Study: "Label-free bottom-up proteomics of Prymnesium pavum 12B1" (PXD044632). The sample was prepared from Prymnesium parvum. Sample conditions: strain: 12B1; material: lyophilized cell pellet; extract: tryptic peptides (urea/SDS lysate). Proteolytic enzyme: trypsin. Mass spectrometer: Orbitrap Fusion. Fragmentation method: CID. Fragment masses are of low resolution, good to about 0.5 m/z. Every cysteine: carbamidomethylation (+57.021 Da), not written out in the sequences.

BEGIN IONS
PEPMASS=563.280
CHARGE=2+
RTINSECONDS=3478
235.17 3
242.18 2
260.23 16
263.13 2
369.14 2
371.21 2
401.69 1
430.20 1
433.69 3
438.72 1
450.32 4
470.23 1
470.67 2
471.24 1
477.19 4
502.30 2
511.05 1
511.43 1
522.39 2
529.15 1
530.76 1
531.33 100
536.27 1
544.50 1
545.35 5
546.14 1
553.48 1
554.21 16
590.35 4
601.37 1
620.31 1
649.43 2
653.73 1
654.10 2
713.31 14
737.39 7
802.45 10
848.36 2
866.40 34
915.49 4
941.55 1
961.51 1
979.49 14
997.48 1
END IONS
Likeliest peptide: (fo)-RYEIM(ox)EIK
Conf.: good
Formula: C49H80N12O16S
Theoretical neutral mass: 1124.5536 Da
Matched intensity: 36%
Cleavages seen: 5 of 7
Observed mass: 1124.545 Da
Residues whose order the peaks leave open: R1-E3
Labelled peaks: 260.23 is y2, 649.43 is y5, 477.19 is b3, 590.35 is b4, 737.39 is b5, 866.40 is b6, 433.69 is b6++, 979.49 is b7, 554.21 is parent-H2O++